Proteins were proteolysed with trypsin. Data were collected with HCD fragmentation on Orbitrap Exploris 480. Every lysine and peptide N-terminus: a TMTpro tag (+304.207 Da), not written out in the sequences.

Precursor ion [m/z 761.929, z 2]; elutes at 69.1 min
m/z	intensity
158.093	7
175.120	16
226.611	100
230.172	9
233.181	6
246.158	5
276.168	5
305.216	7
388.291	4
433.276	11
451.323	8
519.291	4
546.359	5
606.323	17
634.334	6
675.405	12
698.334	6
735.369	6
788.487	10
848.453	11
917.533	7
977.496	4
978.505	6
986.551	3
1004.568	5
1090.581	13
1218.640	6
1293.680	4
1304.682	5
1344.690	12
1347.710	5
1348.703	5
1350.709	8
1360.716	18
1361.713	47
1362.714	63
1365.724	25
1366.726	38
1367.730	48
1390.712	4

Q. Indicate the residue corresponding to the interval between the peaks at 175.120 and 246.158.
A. The separation is 71.038, consistent with alanine (A) at residue mass 71.037.

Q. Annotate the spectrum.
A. 175.120 y1 | 246.158 y2 | 519.291 y5 | 606.323 y6 | 735.369 y7 | 848.453 y8 | 977.496 y9 | 1090.581 y10 | 433.276 b1 | 546.359 b2 | 675.405 b3 | 788.487 b4 | 917.533 b5 | 1004.568 b6 | 158.093 y1-NH3 | 986.551 b6-H2O | 305.216 whole tag

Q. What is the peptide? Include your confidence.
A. QLELESVSSAR - 99%